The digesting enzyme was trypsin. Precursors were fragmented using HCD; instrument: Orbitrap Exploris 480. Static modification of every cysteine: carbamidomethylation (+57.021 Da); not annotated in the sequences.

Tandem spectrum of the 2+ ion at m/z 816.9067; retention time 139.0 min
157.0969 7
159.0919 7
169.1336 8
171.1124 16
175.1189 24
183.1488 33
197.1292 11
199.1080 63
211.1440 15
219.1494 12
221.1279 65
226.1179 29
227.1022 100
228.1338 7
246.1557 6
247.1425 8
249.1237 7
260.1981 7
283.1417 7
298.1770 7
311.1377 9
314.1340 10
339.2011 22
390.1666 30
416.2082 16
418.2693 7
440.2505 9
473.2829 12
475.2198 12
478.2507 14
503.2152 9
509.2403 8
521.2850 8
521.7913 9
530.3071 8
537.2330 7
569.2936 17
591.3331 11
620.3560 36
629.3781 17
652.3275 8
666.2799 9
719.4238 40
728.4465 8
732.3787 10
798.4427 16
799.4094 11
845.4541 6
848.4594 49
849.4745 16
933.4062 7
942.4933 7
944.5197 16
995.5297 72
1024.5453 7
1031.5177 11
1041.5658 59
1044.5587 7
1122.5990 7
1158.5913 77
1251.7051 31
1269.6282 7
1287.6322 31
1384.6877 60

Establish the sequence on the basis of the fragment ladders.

Precursor: m/z 816.9067; charge: 2+; neutral mass: 1631.799 Da.

Take water plus a proton (19.018) as the start and read the y series from the C-terminus:
y1 175.1189: +156.1011 = R
y2 246.1557: +71.0368 = A
y 473.2829: +227.1272 = a gap that fits A + R, or L/I + N, or Q + V (order open)
y 620.3560: +147.0731 = F
y 719.4238: +99.0678 = V
y 848.4594: +129.0356 = E
y 995.5297: +147.0703 = F
y 1158.5913: +163.0616 = Y
y 1287.6322: +129.0409 = E
y 1384.6877: +97.0555 = P
Last y ion to whole peptide (MH+): 248.12 = a gap that fits F + T (order open)

b ladder as read from the N-terminus, with a proton (1.007) as the base:
b2 249.1237: +248.1164 = a gap that fits F + T (order open)
b4 475.2198: +226.0961 = a gap that fits E + P (order open)

Reading, N- to C-terminus: [248.1164 Da]PEYFEVF[227.1272 Da]AR (unresolved stretches are given as masses).

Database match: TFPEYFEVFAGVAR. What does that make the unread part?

- TF: calculated 248.116, observed 248.1164
- AGV: calculated 227.127, observed 227.1272
Whole peptide: calculated 1631.798 Da, measured 1631.799.

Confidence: 0.99
Explained peaks: 175.1189 y_1 | 221.1279 a_2 | 228.1338 internal-AGV | 246.1557 y_2 | 249.1237 b_2 | 390.1666 internal-PEY | 473.2829 y_5 | 475.2198 b_4 | 537.2330 internal-FPEY | 620.3560 y_6 | 666.2799 internal-PEYFE | 719.4238 y_7 | 848.4594 y_8 | 995.5297 y_9 | 1158.5913 y_10 | 1269.6282 y_11-H2O | 1287.6322 y_11 | 1384.6877 y_12
Probably mixed in: SGGTMAAELDYVPLPESVVNQIR, 3+, precursor 816.08. Ions: 530.3071 y_4 | 944.5197 y_8 | 1041.5658 y_9 | 1251.7051 y_11